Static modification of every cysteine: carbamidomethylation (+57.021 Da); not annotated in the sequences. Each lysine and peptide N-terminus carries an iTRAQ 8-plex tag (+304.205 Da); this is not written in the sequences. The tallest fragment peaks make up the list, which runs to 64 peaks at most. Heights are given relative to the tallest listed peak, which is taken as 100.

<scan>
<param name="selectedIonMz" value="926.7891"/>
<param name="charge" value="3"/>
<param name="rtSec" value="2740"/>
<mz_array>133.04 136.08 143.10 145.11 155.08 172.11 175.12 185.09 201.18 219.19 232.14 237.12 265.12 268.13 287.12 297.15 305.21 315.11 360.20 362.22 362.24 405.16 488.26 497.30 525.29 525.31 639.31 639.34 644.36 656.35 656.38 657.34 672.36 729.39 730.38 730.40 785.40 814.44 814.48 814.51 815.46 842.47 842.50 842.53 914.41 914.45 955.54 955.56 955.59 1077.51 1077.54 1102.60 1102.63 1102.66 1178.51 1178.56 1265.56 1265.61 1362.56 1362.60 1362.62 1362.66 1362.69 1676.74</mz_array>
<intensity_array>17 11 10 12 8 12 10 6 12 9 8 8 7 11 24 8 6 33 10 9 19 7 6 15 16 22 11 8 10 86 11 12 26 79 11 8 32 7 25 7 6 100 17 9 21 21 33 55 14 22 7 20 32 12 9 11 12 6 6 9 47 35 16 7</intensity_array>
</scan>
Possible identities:
- GYFGLIFPGCPSTYEEPAQQGR (very high)
Modifications: only the fixed ones
Elemental formula: C119[13C]7H184N31[15N]O37S
Precursor error: +1.0 ppm
Share of listed intensity explained: 64%
Backbone bonds with an ion: 18 of 21
Peak annotations:
ion	m/z
b5	842.47
y6	656.35
b4	729.39
b6	955.56
y12	1362.62
internal PGC	315.11
y7	785.40
b7	1102.63
b3	672.36
a5	814.48
y9	1077.51
y8	914.45
b1	362.24
imm. C(cam)	133.04
b2	525.29
a2	497.30
y11	1265.56
y10	1178.56
imm. Y	136.08
y6-NH3	639.31
a3	644.36
y1	175.12
y3	360.20
y2	232.14
internal TY-CO	237.12
y15	1676.74
internal TY	265.12
tag ion	305.21
internal PS	185.09
y4	488.26

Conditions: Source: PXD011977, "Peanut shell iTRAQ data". The sample was taken from Arachis hypogaea. Sample details: run type: fraction series; material: shell; extract: high-pH reversed-phase peptide fraction; itraq channels: mixed treatment conditions. Digest: trypsin. These spectra were measured on TripleTOF 5600.